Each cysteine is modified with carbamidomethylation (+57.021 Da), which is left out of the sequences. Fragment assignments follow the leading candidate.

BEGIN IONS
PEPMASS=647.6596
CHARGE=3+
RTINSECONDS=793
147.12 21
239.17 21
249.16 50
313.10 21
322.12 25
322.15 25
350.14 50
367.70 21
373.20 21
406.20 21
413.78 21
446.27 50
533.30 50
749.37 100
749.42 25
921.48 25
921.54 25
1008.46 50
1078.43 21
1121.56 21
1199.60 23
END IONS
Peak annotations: 446.27 = y(4), 533.30 = y(5), 749.37 = y(7), 1008.46 = b(9), 1121.56 = b(10)
Call: VEQQISHADIAESSTGIR, highly likely
Elemental formula: C80H133N25O31
Share of listed intensity explained: 39%
Backbone bonds with an ion: 5 of 17
Precursor neutral mass: 1939.957 Da
Residues whose order the peaks leave open: V1-D9, E12-S13, T15-R18

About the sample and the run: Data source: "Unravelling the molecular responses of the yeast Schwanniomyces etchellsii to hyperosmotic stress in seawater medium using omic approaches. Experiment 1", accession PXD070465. Proteins were digested with trypsin. Data were collected on TripleTOF 6600+.